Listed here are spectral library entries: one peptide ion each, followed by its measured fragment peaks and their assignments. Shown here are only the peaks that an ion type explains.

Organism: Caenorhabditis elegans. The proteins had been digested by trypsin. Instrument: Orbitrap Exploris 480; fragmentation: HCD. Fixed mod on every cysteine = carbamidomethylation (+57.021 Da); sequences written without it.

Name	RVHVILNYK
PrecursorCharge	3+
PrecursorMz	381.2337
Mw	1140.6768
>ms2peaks
	120.080 1.00 [b2-NH3++]
	129.101 0.78 [y1-H2O]
	130.085 0.49 [y1-NH3]
	136.075 0.25 [imm Y]
	147.112 0.58 [y1]
	197.121 0.07 [b3++]
	246.655 0.08 [b4++]
	303.193 0.06 [b5++]
	310.176 0.09 [y2]
	359.739 0.05 [b6++]
	393.234 0.28 [b3]
	407.190 0.04 [y3-NH3]
	492.303 0.12 [b4]
	537.302 0.16 [y4]
	650.385 0.12 [y5]
	832.508 0.04 [b7]
//
Conf.: near certain, 99%

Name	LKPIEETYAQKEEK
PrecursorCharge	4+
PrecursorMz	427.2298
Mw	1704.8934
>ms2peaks
	129.102 1.00 [y1-H2O]
	130.086 0.22 [y1-NH3]
	136.075 0.83 [imm Y]
	147.112 0.45 [y1]
	258.143 0.08 [y2-H2O]
	276.155 0.12 [y2]
	448.226 0.09 [y7++]
	498.756 0.09 [y8++]
	533.294 0.08 [y4]
	554.263 0.08 [y9-H2O++]
	618.790 0.07 [y10-H2O++]
	661.347 0.09 [y5]
	732.391 0.19 [y6]
	895.448 0.07 [y7]
//
Conf.: near certain, 99%

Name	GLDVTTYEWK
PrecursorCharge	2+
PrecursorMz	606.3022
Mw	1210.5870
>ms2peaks
	129.101 0.16 [y1-H2O]
	136.075 0.43 [imm Y]
	143.117 1.00 [a2]
	147.112 0.21 [y1]
	171.112 0.39 [b2]
	173.128 0.10 [internal VT-CO]
	201.122 0.10 [internal VT]
	286.138 0.61 [b3]
	333.190 0.35 [y2]
	462.229 0.10 [y3]
	625.287 0.13 [y4]
	726.340 0.18 [y5]
	827.392 0.49 [y6]
	926.459 0.19 [y7]
	1041.484 0.31 [y8]
//
Conf.: near certain, 99%

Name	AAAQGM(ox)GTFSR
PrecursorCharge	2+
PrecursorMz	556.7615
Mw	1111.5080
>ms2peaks
	120.080 0.03 [imm F]
	143.081 0.73 [b2]
	175.118 0.13 [y1]
	200.102 0.36 [internal AQ]
	214.117 0.22 [b3]
	245.124 0.02 [y2-NH3]
	257.124 0.03 [internal AQG]
	262.150 0.12 [y2]
	271.138 0.05 [internal AAQ]
	342.176 0.05 [b4]
	399.197 0.03 [b5]
	409.214 0.17 [y3]
	441.198 0.34 [y8-H2O++]
	450.204 0.11 [y8++]
	453.724 0.04 [y9-CH4SO++]
	454.227 0.04 [y9-CH4SO++ iso1]
	477.209 0.04 [y9-NH3++]
	485.719 0.12 [y9++]
	510.265 0.06 [y4]
	512.727 0.04 [y10-NH3++]
	521.238 0.04 [y10++]
	547.753 0.05 [precursor-H2O++]
	567.285 0.34 [y5]
	640.303 0.03 [b8-CH4SO]
	650.318 0.08 [y6-CH4SO]
	707.343 0.64 [y7-CH4SO]
	714.319 0.13 [y6]
	771.341 1.00 [y7]
	835.402 0.18 [y8-CH4SO]
	882.376 0.13 [y8-NH3]
	899.401 0.27 [y8]
	906.439 0.14 [y9-CH4SO]
	953.416 0.04 [y9-NH3]
	970.437 0.18 [y9]
//
Conf.: near certain, 99%

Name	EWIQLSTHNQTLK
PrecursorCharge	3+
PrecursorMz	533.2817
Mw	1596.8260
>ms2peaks
	129.102 0.33 [y1-H2O]
	130.086 0.11 [y1-NH3]
	147.112 0.29 [y1]
	159.091 0.25 [imm W]
	214.154 0.14 [internal IQ-CO]
	242.150 0.38 [internal IQ]
	288.133 0.23 [a2]
	298.118 0.26 [b2-H2O]
	316.127 0.09 [b2]
	370.703 0.19 [y6++]
	411.206 0.07 [b3-H2O]
	421.226 0.08 [y7++]
	464.744 0.32 [y8++]
	512.280 0.08 [y9-H2O++]
	521.285 0.55 [y9++]
	576.310 0.48 [y10-H2O++]
	576.803 1.00 [y10-NH3++]
	585.316 0.24 [y10++]
	603.344 0.23 [y5]
	641.858 0.22 [y11++]
	740.402 0.31 [y6]
	928.482 0.32 [y8]
	1041.558 0.11 [y9]
	1042.566 0.13 [y9 iso1]
//
Conf.: near certain, 99%